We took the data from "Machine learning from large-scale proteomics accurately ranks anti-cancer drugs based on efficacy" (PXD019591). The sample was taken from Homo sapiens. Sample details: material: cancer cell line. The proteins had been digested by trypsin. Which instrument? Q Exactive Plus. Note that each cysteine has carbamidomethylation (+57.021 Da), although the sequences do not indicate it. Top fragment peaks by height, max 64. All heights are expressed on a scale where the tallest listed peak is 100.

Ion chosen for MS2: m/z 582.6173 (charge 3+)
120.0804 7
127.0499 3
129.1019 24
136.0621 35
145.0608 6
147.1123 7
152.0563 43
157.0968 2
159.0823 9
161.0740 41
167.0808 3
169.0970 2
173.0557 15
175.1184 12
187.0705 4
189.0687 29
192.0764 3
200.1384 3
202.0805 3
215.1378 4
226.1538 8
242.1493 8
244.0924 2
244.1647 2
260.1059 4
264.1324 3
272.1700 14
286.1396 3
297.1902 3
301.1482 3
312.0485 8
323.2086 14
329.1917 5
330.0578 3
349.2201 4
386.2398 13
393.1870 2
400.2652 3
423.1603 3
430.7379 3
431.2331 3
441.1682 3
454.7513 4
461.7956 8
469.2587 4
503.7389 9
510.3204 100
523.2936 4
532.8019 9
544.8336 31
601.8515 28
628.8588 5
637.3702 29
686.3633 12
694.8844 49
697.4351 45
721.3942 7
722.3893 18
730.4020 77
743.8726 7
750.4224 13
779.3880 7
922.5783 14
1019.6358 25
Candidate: GMADANS(+79.97)PPKPLSKPR
Est. probability: 99%
Chemical formula: C71H121N22O25PS | Calculated monoisotopic mass: 1744.8332 Da | Error: -1.8 ppm | Matched intensity: 65% | Bond coverage: 9 of 15 | Species: Homo sapiens | Termini: one end was not made by the enzyme | Stretches of unproven order: G1-M2, A5-S7, P9-K10, P11-S13
Explained peaks: y1 +R = 175.12, y2 +P = 272.17, y3 +K = 400.27, y6 +PLS = 697.44, y6++ = 349.22, y8 +PK = 922.58, y8++ = 461.80, y9 +P = 1019.64, y9++ = 510.32, y12++ +ANS(+79.97) = 686.36, y13++ +D = 743.87, y14++ +A = 779.39, b2 +GM = 189.07, b3 +A = 260.11, y10-H3PO4++ = 544.83, y11-H3PO4++ = 601.85, y12-H3PO4++ = 637.37, y13-H3PO4++ = 694.88, y14-H3PO4++ = 730.40, a2 = 161.07, int AD = 187.07, int PK = 226.15, int PPK = 323.21